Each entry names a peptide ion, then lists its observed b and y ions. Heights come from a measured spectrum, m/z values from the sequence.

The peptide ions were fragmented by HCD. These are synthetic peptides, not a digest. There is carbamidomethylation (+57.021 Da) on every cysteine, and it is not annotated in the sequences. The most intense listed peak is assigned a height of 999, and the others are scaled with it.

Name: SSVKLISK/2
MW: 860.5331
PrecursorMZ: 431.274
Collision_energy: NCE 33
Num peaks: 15
147.1128 889 y1
175.0713 420 b2
234.1448 999 y2
274.1397 40 b3
294.7076 90 y5 2+
344.2418 230 y6 2+
347.2289 400 y3
387.7578 420 y7 2+
402.2347 170 b4
460.3130 629 y4
515.3188 589 b5
588.4079 889 y5
628.4028 240 b6
687.4763 460 y6
774.5084 160 y7

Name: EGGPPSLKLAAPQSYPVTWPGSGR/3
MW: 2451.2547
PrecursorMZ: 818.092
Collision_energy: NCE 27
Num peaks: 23
376.1939 20 y4
473.2467 320 y5
478.7511 260 y9 2+
559.8138 20 b12 2+
560.2827 60 y10 2+
623.8431 20 b13 2+
638.3144 40 b7
659.3260 110 y6
667.3591 60 b14 2+
716.3544 110 y13 2+
748.8908 20 b15 2+
760.3737 230 y7
859.4421 80 y8
879.4935 20 b9
950.5306 70 b10
956.4948 999 y9
1021.5677 300 b11
1119.5582 50 y10
1206.5902 90 y11
1246.6790 20 b13
1333.7111 20 b14
1431.7015 20 y13
1496.7744 60 b15

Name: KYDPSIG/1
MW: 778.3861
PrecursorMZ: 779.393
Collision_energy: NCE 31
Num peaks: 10
189.1234 90 y2
276.1554 90 y3
292.1656 40 b2
373.2082 829 y4
407.1925 999 b3
488.2351 180 y5
504.2453 40 b4
591.2773 140 b5
651.2985 30 y6
704.3614 370 b6

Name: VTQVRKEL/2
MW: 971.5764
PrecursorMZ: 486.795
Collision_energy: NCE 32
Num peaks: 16
132.1019 40 y1
201.1234 190 b2
261.1445 10 y2
329.1819 30 b3
386.7374 170 y6 2+
389.2395 40 y3
421.2481 220 b7 2+
428.2504 120 b4
437.2613 999 y7 2+
545.3406 160 y4
584.3515 30 b5
644.4090 410 y5
712.4464 100 b6
772.4676 899 y6
841.4890 40 b7
873.5153 589 y7

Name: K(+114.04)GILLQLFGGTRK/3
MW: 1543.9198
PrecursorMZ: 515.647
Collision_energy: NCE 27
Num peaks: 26
147.1128 10 y1
259.6559 70 y5 2+
300.1666 30 b2
320.2130 60 b5 2+
333.1901 400 y6 2+
384.2423 200 b6 2+
389.7321 150 y7 2+
404.2616 20 y3
413.2507 90 b3
440.7844 90 b7 2+
453.7614 80 y8 2+
461.2831 110 y4
510.3035 240 y9 2+
514.3186 20 b8 2+
518.3045 999 y5
526.3348 270 b4
566.8455 110 y10 2+
623.3875 110 y11 2+
639.4188 340 b5
651.8983 240 y12 2+
665.3729 879 y6
699.9144 10 b12 2+
767.4774 529 b6
778.4570 340 y7
880.5615 270 b7
906.5156 50 y8

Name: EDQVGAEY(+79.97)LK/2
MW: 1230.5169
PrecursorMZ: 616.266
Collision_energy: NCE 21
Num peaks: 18
147.1128 30 y1
245.0768 20 b2
260.1969 30 y2
373.1354 160 b3
430.2017 10 y7 2+
472.2038 160 b4
494.2310 120 y8 2+
503.2265 70 y3
529.2253 20 b5
551.7444 20 y9 2+
600.2624 20 b6
632.2691 160 y4
703.3062 130 y5
729.3050 10 b7
760.3277 999 y6
859.3961 250 y7
987.4547 20 y8
1085.4187 20 b9

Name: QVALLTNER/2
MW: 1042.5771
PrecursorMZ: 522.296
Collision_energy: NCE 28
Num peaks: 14
175.1190 70 y1
228.1343 230 b2
299.1714 100 b3
304.1616 20 y2
316.6718 20 y5 2+
373.2138 40 y6 2+
408.7323 20 y7 2+
412.2554 40 b4
418.2045 100 y3
519.2521 679 y4
632.3362 829 y5
745.4203 320 y6
816.4574 999 y7
915.5258 50 y8

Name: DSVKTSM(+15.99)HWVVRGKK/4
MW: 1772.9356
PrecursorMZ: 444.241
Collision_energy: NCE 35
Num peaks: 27
147.1128 682 y1
203.0663 585 b2
275.2078 171 y2
302.1347 37 b3
332.2292 61 y3
337.2066 305 y8 3+
343.7372 292 y6 2+
386.2184 49 y9 3+
436.7769 999 y7 2+
448.9117 256 y11 3+
451.7055 110 b8 2+
488.3304 85 y4
491.6100 512 y12 3+
505.3063 840 y8 2+
524.6328 195 y13 3+
531.2773 97 b5
543.2839 61 b14 3+
553.6435 171 y14 3+
578.8240 85 y9 2+
587.3987 463 y5
618.3093 158 b6
622.3400 280 y10 2+
672.8639 853 y11 2+
686.4672 646 y6
736.9114 219 y12 2+
765.3447 61 b7
872.5465 426 y7